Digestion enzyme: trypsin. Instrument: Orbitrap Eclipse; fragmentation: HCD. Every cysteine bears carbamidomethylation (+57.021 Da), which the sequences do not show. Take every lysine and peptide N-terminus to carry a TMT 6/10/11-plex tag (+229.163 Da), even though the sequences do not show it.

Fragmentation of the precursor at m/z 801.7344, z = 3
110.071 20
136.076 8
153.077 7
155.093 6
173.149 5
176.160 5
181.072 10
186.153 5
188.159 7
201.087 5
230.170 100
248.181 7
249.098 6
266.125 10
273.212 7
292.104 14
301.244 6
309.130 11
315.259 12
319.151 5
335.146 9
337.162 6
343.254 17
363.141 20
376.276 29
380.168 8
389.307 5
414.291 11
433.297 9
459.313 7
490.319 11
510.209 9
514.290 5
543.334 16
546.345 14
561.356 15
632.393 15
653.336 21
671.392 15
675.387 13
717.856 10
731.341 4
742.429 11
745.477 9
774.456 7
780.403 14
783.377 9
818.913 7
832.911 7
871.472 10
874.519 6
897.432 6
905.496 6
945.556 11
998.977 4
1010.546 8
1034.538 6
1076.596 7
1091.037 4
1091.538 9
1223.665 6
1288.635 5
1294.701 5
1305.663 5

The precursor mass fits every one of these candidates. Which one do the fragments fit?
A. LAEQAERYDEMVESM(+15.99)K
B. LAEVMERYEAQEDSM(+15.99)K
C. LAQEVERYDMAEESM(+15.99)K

A, that is, LAEQAERYDEMVESM(+15.99)K.

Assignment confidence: high, 99%
Labelled peaks:
376.276	y1+
343.254	b1+
414.291	b2+
543.334	b3+
671.392	b4+
742.429	b5+
871.472	b6+
514.290	b7++
1305.663	b9+
653.336	b9++
717.856	b10++
783.377	b11++
832.911	b12++
897.432	b13++
459.313	y2-CH4SO+
546.345	y3-CH4SO+
675.387	y4-CH4SO+
774.456	y5-CH4SO+
905.496	y6-CH4SO+
1034.538	y7-CH4SO+
1010.546	b7-NH3+
1288.635	b9-NH3+
315.259	a1+
780.403	prec-CH4SO+++
136.076	Imm-Y
230.170	whole tag